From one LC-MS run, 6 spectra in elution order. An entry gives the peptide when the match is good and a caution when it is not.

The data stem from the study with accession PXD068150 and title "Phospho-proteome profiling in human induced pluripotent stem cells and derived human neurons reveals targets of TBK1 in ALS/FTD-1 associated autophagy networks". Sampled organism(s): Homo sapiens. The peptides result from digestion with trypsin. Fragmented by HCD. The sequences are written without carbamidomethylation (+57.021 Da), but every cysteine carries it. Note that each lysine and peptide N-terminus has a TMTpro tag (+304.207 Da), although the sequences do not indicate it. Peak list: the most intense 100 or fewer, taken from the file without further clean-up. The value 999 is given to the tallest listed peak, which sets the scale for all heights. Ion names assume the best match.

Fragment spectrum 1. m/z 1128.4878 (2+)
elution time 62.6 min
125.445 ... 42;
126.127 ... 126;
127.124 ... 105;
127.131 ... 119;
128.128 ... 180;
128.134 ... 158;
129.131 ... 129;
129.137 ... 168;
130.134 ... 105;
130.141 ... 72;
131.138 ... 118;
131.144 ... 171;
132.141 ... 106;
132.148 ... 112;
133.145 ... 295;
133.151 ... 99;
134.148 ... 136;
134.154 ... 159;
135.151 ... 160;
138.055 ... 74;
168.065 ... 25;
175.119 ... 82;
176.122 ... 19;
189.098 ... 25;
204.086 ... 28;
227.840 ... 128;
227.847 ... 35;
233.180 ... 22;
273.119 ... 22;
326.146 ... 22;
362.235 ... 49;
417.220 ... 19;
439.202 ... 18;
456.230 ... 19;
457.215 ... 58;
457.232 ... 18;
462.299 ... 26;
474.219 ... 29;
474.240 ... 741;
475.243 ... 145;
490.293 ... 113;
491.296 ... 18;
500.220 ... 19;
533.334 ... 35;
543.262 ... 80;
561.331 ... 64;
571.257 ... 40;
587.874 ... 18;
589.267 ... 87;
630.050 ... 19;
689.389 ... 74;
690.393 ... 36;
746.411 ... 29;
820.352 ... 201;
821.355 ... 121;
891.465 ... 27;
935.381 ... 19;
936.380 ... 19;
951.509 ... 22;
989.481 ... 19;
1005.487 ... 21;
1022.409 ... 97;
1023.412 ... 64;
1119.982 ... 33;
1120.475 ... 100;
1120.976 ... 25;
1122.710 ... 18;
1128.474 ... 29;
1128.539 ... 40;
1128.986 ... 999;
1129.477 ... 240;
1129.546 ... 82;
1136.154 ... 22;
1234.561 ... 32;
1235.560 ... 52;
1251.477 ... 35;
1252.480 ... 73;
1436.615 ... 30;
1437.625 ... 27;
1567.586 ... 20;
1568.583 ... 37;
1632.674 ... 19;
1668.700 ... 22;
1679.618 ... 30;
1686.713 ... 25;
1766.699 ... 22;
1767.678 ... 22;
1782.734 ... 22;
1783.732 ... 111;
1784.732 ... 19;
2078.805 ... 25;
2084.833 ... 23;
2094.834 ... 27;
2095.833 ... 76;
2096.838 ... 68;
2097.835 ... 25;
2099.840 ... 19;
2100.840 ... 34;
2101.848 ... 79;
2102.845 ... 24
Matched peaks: [(474.240, "y5"), (133.145, "tag reporter"), (820.352, "y9"), (128.128, "tag reporter"), (131.144, "tag reporter"), (129.137, "tag reporter"), (135.151, "tag reporter"), (134.154, "tag reporter"), (128.134, "tag reporter"), (475.243, "y5+i"), (134.148, "tag reporter"), (129.131, "tag reporter"), (126.127, "tag reporter"), (821.355, "y9+i"), (127.131, "tag reporter"), (131.138, "tag reporter"), (490.293, "b2"), (132.148, "tag reporter"), (132.141, "tag reporter"), (127.124, "tag reporter"), (130.134, "tag reporter"), (133.151, "tag reporter"), (1022.409, "y11"), (589.267, "y6"), (175.119, "y1"), (689.389, "b4"), (130.141, "tag reporter"), (1023.412, "y11+i"), (561.331, "b3"), (457.215, "y5-NH3"), (362.235, "b1"), (690.393, "b4+i"), (533.334, "a3"), (1251.477, "y13"), (1119.982, "prec-NH3^2"), (1234.561, "b10"), (1436.615, "b12"), (746.411, "b5"), (1437.625, "b12+i"), (462.299, "a2"), (1782.734, "b16"), (1005.487, "b8"), (1567.586, "y17"), (935.381, "y10"), (936.380, "y10+i"), (417.220, "y4"), (176.122, "y1+i"), (491.296, "b2+i")]
What it could be:
1. GQAQGGSDNDSDSGSN[Deamidated]GGGQR (confidence 99%)
PTMs: deamidation on N16
Elemental formula: C78[13C]7H135N29[15N]2O41
Source protein: RNA polymerase II-associated factor 1 homolog (PAF1, Q8N7H5)
Species: Homo sapiens

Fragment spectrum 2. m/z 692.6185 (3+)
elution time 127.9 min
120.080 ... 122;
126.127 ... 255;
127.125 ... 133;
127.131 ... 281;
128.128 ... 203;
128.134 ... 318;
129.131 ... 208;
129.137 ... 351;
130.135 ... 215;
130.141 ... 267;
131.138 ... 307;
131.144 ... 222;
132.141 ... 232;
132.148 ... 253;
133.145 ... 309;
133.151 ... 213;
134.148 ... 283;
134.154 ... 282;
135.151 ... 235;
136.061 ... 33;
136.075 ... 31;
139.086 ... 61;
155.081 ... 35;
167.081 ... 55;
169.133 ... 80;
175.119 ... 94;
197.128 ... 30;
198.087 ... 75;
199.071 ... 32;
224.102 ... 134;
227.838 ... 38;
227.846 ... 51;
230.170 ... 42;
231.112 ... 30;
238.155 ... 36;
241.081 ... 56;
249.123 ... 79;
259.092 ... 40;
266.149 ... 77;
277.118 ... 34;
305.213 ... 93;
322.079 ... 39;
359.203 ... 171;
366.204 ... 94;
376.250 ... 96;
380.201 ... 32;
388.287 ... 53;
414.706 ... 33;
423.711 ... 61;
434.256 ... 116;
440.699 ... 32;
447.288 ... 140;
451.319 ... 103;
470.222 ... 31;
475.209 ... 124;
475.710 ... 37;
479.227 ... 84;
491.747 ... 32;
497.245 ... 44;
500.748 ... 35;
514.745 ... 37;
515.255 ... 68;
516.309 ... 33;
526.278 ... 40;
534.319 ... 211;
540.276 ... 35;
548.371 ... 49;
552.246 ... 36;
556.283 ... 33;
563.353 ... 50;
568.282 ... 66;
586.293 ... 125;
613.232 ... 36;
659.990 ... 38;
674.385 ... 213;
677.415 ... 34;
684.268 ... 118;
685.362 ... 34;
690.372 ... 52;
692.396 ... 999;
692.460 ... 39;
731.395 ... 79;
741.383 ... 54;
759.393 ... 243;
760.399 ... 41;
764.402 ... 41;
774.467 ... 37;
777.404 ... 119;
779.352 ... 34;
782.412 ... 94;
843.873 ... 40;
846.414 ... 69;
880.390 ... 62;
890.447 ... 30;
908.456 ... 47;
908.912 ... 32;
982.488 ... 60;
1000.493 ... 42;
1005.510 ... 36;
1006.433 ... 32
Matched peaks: [(129.137, "tag reporter"), (128.134, "tag reporter"), (133.145, "tag reporter"), (131.138, "tag reporter"), (134.148, "tag reporter"), (134.154, "tag reporter"), (127.131, "tag reporter"), (130.141, "tag reporter"), (126.127, "tag reporter"), (132.148, "tag reporter"), (135.151, "tag reporter"), (132.141, "tag reporter"), (131.144, "tag reporter"), (130.135, "tag reporter"), (133.151, "tag reporter"), (534.319, "b3"), (129.131, "tag reporter"), (128.128, "tag reporter"), (359.203, "y3"), (447.288, "b2"), (127.125, "tag reporter"), (586.293, "y6-H3PO4"), (475.209, "y9-H3PO4^2"), (777.404, "b6-H3PO4"), (684.268, "y6"), (376.250, "b1"), (782.412, "y8-H3PO4"), (175.119, "y1"), (305.213, "cleaved tag"), (515.255, "y5-H3PO4"), (880.390, "y8"), (690.372, "b5-H2O"), (322.079, "int(S[Phospho]PG)"), (475.710, "y9-H3PO4^2+i"), (552.246, "y11-H3PO4^2"), (613.232, "y5"), (685.362, "y7-H3PO4"), (516.309, "b3-H2O"), (440.699, "y8^2"), (1006.433, "y10-H3PO4")]
What it could be:
1. AASSSS[Phospho]PGS[Phospho]PVASS[Phospho]PSR (confidence 35%)
2. AASS[Phospho]SSPGS[Phospho]PVASS[Phospho]PSR (confidence 30%)
3. AASSS[Phospho]SPGS[Phospho]PVASS[Phospho]PSR (confidence 30%)
The site of the modification is ambiguous.
Source protein: Golgi-specific brefeldin A-resistance guanine nucleotide exchange factor 1 (GBF1, Q92538)
Species: Homo sapiens

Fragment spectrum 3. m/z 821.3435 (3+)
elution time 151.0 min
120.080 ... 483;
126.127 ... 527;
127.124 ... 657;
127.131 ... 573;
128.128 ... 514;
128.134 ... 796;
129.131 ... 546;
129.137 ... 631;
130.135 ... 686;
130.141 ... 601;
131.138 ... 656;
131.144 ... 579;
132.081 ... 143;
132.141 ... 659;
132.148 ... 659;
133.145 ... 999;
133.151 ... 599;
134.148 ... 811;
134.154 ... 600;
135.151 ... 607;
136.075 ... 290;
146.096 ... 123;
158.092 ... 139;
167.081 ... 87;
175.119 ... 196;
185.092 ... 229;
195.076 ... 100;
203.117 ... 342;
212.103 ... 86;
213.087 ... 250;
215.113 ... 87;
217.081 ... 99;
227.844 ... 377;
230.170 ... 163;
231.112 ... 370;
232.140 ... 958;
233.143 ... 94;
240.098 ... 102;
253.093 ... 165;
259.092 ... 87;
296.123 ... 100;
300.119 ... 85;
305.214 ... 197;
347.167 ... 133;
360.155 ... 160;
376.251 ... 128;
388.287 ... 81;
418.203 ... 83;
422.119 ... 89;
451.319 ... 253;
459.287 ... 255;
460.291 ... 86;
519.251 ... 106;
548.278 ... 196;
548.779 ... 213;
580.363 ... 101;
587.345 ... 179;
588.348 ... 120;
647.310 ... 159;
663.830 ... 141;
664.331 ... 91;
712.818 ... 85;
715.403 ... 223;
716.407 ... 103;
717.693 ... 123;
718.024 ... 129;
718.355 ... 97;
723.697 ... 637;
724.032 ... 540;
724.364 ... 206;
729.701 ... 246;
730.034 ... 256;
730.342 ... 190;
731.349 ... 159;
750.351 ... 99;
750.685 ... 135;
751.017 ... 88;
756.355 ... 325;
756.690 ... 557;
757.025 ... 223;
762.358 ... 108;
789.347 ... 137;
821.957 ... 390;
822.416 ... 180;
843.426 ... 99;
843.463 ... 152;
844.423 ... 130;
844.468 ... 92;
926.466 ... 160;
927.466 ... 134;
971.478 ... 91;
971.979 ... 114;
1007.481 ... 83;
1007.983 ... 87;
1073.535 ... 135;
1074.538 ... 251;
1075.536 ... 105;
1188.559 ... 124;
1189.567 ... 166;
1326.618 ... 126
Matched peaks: [(133.145, "tag reporter"), (232.140, "y2"), (134.148, "tag reporter"), (128.134, "tag reporter"), (130.135, "tag reporter"), (132.148, "tag reporter"), (132.141, "tag reporter"), (127.124, "tag reporter"), (131.138, "tag reporter"), (129.137, "tag reporter"), (135.151, "tag reporter"), (130.141, "tag reporter"), (134.154, "tag reporter"), (133.151, "tag reporter"), (131.144, "tag reporter"), (127.131, "tag reporter"), (129.131, "tag reporter"), (126.127, "tag reporter"), (128.128, "tag reporter"), (120.080, "immonium F"), (459.287, "b2-H3PO4"), (715.403, "b4-H3PO4"), (548.779, "b7-H3PO4^2+i"), (305.214, "cleaved tag"), (175.119, "y1"), (548.278, "b7-H3PO4^2"), (730.342, "y7-H3PO4"), (587.345, "b3-H3PO4"), (647.310, "y6"), (731.349, "y7-H3PO4+i"), (843.463, "b5-H3PO4"), (158.092, "y1-NH3"), (347.167, "y3"), (376.251, "b1"), (588.348, "b3-H3PO4+i"), (519.251, "y5"), (716.407, "b4-H3PO4+i"), (843.426, "y8-H3PO4"), (233.143, "y2+i"), (844.468, "b5-H3PO4+i"), (215.113, "y2-NH3"), (460.291, "b2-H3PO4+i"), (418.203, "y4")]
What it could be:
1. AT[Phospho]QQQHDFT[Phospho]LT[Phospho]QTADGR (confidence 98%)
PTMs: phosphorylation on T2, phosphorylation on T9 and phosphorylation on T11
Elemental formula: C87[13C]7H152N27[15N]2O42P3
Source protein: DNA-dependent protein kinase catalytic subunit (PRKDC, P78527)
Species: Homo sapiens

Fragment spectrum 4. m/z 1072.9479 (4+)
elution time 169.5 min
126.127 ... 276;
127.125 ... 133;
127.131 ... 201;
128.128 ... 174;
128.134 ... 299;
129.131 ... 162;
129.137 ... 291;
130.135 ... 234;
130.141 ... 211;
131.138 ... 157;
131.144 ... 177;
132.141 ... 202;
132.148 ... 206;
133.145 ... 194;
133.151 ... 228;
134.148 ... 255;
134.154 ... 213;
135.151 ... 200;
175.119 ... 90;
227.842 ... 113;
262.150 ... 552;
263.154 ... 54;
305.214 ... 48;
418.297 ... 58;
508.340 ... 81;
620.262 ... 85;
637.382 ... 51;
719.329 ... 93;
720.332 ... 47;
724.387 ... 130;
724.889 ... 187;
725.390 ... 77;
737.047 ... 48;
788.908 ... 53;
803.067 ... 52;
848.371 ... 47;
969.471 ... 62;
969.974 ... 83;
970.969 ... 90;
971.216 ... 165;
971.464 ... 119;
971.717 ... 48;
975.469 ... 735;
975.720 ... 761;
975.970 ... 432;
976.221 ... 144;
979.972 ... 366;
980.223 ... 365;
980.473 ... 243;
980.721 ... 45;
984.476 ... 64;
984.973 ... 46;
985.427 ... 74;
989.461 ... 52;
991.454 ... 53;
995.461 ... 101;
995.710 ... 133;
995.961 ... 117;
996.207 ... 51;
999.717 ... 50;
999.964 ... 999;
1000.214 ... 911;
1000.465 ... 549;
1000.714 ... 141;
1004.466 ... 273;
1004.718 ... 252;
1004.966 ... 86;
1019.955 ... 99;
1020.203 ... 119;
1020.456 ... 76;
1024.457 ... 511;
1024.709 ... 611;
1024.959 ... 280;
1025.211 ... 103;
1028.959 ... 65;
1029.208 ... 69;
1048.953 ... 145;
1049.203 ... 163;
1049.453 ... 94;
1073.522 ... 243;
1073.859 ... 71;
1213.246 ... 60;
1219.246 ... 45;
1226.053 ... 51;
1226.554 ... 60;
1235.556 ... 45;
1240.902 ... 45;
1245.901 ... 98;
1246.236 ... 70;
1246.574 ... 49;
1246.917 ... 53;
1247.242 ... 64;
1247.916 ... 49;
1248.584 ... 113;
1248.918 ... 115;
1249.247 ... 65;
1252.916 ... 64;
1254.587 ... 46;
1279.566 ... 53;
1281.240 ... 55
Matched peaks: [(262.150, "y2"), (128.134, "tag reporter"), (129.137, "tag reporter"), (126.127, "tag reporter"), (134.148, "tag reporter"), (130.135, "tag reporter"), (133.151, "tag reporter"), (134.154, "tag reporter"), (130.141, "tag reporter"), (132.148, "tag reporter"), (132.141, "tag reporter"), (127.131, "tag reporter"), (135.151, "tag reporter"), (133.145, "tag reporter"), (724.889, "b10^2+i"), (131.144, "tag reporter"), (128.128, "tag reporter"), (129.131, "tag reporter"), (131.138, "tag reporter"), (127.125, "tag reporter"), (724.387, "b10^2"), (719.329, "y6"), (175.119, "y1"), (620.262, "y5"), (969.974, "b14-H3PO4^2+i"), (725.390, "b10^2+2i"), (985.427, "y8"), (969.471, "b14-H3PO4^2"), (418.297, "b1"), (263.154, "y2+i"), (788.908, "b11^2"), (305.214, "cleaved tag"), (848.371, "y7"), (720.332, "y6+i")]
What it could be:
1. LQGTTIREEDEYS[Phospho]ELRS[Phospho]ELS[Phospho]QS[Phospho]QHEVNEDSR (confidence 40%)
2. LQGTTIREEDEY[Phospho]SELRS[Phospho]ELS[Phospho]QS[Phospho]QHEVNEDSR (confidence 15%)
3. LQGTTIREEDEY[Phospho]S[Phospho]ELRS[Phospho]ELSQS[Phospho]QHEVNEDSR (confidence 10%)
4. LQGTTIREEDEY[Phospho]S[Phospho]ELRSELS[Phospho]QS[Phospho]QHEVNEDSR (confidence 10%)
The site of the modification is ambiguous.

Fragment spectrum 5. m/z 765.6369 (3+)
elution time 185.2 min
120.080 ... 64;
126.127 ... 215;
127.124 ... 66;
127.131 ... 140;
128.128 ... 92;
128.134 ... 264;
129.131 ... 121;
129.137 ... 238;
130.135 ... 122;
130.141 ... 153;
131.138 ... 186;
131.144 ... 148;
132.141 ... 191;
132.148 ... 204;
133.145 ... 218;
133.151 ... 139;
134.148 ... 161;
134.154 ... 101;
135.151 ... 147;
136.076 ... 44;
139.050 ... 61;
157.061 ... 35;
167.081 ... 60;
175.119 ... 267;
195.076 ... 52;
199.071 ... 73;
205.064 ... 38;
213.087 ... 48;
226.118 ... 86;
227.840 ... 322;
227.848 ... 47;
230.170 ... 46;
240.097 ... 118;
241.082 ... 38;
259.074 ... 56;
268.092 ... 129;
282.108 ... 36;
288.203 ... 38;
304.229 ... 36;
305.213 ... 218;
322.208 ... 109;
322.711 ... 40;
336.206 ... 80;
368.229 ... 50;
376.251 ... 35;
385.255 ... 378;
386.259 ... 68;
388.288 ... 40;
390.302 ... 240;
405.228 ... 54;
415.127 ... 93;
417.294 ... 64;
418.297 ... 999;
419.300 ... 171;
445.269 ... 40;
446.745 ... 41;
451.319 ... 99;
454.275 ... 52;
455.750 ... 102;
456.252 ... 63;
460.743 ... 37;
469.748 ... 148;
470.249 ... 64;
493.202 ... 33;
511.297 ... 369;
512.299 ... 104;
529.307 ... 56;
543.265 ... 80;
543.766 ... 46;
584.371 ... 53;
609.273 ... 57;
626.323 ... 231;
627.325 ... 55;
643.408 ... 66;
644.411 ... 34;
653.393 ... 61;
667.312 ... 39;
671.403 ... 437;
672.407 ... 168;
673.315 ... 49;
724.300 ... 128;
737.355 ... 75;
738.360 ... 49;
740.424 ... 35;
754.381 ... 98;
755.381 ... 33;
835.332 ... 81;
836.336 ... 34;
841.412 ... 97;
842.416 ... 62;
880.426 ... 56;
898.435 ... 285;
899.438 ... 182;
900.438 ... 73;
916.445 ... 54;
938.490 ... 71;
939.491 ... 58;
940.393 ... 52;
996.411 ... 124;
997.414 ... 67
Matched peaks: [(418.297, "b1"), (671.403, "b4-H3PO4"), (385.255, "y3"), (511.297, "y5-H3PO4"), (898.435, "y9-H3PO4"), (175.119, "y1"), (128.134, "tag reporter"), (390.302, "a1"), (129.137, "tag reporter"), (626.323, "y6-H3PO4"), (305.213, "cleaved tag"), (133.145, "tag reporter"), (126.127, "tag reporter"), (132.148, "tag reporter"), (132.141, "tag reporter"), (131.138, "tag reporter"), (899.438, "y9-H3PO4+i"), (419.300, "b1+i"), (672.407, "b4-H3PO4+i"), (134.148, "tag reporter"), (130.141, "tag reporter"), (131.144, "tag reporter"), (135.151, "tag reporter"), (127.131, "tag reporter"), (133.151, "tag reporter"), (724.300, "y6"), (996.411, "y9"), (130.135, "tag reporter"), (129.131, "tag reporter"), (512.299, "y5-H3PO4+i"), (134.154, "tag reporter"), (754.381, "y7-H3PO4"), (841.412, "y8-H3PO4"), (128.128, "tag reporter"), (835.332, "y7-NH3"), (900.438, "y9-H3PO4+2i"), (386.259, "y3+i"), (997.414, "y9+i"), (127.124, "tag reporter"), (842.416, "y8-H3PO4+i"), (609.273, "y5"), (627.325, "y6-H3PO4+i"), (584.371, "b3-H3PO4"), (454.275, "y4-H3PO4"), (368.229, "y3-NH3"), (288.203, "y2"), (205.064, "int(M[Oxidation]G)"), (836.336, "y7-NH3+i"), (755.381, "y7-H3PO4+i")]
What it could be:
1. LPS[Phospho]SSS[Phospho]EM[Oxidation]GSQDGS[Phospho]PLR (confidence 60%)
2. LPSS[Phospho]SS[Phospho]EM[Oxidation]GSQDGS[Phospho]PLR (confidence 35%)
The site of the modification is ambiguous.
Source protein: Glutathione hydrolase 7 (GGT7, Q9UJ14)
Species: Homo sapiens

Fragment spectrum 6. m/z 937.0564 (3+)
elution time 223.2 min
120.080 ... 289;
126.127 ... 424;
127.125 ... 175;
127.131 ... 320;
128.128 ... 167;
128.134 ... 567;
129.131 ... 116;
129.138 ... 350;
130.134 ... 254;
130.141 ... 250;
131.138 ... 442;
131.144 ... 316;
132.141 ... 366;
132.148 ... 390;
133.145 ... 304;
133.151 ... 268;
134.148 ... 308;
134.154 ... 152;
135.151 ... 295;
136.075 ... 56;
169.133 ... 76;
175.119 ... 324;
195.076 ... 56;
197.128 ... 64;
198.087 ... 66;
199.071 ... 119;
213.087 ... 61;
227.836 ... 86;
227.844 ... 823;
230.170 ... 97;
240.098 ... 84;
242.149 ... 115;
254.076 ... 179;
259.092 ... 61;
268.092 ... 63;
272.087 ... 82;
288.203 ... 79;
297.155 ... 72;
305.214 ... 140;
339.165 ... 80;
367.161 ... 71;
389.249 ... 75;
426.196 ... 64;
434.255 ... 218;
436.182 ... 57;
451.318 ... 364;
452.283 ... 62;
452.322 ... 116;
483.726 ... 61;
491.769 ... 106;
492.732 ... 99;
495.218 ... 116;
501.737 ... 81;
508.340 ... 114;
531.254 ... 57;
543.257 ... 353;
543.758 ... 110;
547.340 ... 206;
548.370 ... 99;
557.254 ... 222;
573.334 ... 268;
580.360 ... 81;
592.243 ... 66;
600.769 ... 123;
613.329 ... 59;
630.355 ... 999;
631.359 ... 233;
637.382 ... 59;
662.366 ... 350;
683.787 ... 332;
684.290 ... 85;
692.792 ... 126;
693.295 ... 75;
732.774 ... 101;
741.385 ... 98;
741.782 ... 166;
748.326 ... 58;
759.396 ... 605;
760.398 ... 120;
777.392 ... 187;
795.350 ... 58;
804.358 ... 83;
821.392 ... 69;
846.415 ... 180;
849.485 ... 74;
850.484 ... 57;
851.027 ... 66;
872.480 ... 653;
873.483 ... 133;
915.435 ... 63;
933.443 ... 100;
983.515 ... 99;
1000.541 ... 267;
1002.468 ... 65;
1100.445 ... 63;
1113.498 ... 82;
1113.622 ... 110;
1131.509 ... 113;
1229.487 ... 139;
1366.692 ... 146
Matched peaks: [(630.355, "y6"), (872.480, "y8"), (759.396, "y7"), (128.134, "tag reporter"), (131.138, "tag reporter"), (126.127, "tag reporter"), (132.148, "tag reporter"), (132.141, "tag reporter"), (662.366, "b3"), (129.138, "tag reporter"), (175.119, "y1"), (127.131, "tag reporter"), (131.144, "tag reporter"), (134.148, "tag reporter"), (133.145, "tag reporter"), (135.151, "tag reporter"), (573.334, "y5"), (133.151, "tag reporter"), (1000.541, "y9"), (130.134, "tag reporter"), (130.141, "tag reporter"), (631.359, "y6+i"), (434.255, "b1"), (547.340, "b2"), (777.392, "b4"), (846.415, "b5-H3PO4"), (127.125, "tag reporter"), (128.128, "tag reporter"), (134.154, "tag reporter"), (305.214, "cleaved tag"), (1229.487, "b8-H3PO4"), (873.483, "y8+i"), (760.398, "y7+i"), (129.131, "tag reporter"), (242.149, "int(LQ)"), (1113.622, "y10"), (491.769, "y9-H2O^2"), (933.443, "b6-H3PO4"), (983.515, "y9-NH3"), (741.385, "y7-H2O"), (288.203, "y2"), (389.249, "y3"), (1100.445, "b7-H3PO4"), (613.329, "y6-NH3")]
What it could be:
1. ELDDS[Phospho]SS[Phospho]ESS[Phospho]DLQLEGPSTLR (confidence 45%)
2. ELDDSS[Phospho]S[Phospho]ESS[Phospho]DLQLEGPSTLR (confidence 20%)
3. ELDDS[Phospho]SS[Phospho]ES[Phospho]SDLQLEGPSTLR (confidence 15%)
4. ELDDSS[Phospho]S[Phospho]ES[Phospho]SDLQLEGPSTLR (confidence 5%)
The site of the modification is ambiguous.
Source protein: Protein PML (PML, P29590)
Species: Homo sapiens